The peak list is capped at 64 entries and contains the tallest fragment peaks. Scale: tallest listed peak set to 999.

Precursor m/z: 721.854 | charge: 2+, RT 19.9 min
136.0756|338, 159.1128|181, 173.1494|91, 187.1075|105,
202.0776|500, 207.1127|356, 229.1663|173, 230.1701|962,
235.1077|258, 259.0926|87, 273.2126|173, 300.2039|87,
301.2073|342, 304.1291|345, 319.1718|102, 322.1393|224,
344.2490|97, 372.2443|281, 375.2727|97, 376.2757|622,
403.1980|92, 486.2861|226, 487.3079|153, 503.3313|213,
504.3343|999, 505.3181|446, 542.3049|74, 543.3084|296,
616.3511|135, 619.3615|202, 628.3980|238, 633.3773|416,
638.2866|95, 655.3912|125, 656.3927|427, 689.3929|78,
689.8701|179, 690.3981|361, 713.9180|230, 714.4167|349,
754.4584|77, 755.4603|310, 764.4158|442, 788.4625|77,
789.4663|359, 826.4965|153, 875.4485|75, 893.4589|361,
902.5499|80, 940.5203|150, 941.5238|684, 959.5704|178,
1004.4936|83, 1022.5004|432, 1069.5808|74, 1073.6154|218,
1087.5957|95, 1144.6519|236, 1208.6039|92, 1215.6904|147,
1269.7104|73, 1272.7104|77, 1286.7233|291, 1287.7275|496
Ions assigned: y1 +K[TMT6plex] (376.2757), y2 +E (505.3181), y3 +Q (633.3773), y4 +M (764.4158), y5 +E (893.4589), y6 +E (1022.5004), y8 +SV (1208.6039), b2 +AY (235.1077), b3 +S (322.1393), y2-18 (487.3079), y3-17 (616.3511), y5-18 (875.4485), y6-18 (1004.4936), b3-18 (304.1291), b4-18 (403.1980), a2 (207.1127), immonium Y (136.0756), whole tag (230.1701)
Top candidate: AYSVEEMQEK[TMT6plex] (99%)
Modified residues: a TMT 6/10/11-plex tag on K10 | Explained intensity: 36% | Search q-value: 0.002 | Protein match: Uncharacterized protein (EU348_16240, A0A411DQI2) | Measured neutral mass: 1441.693 Da

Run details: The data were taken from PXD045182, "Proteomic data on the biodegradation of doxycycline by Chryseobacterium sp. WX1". Material from Chryseobacterium sp. P567 was analysed. Experimental condition: strain: WX1; material: cells; time: 24 h; medium: doxycycline degradation medium. Digestion: trypsin. Acquisition: HCD on Orbitrap Exploris 480.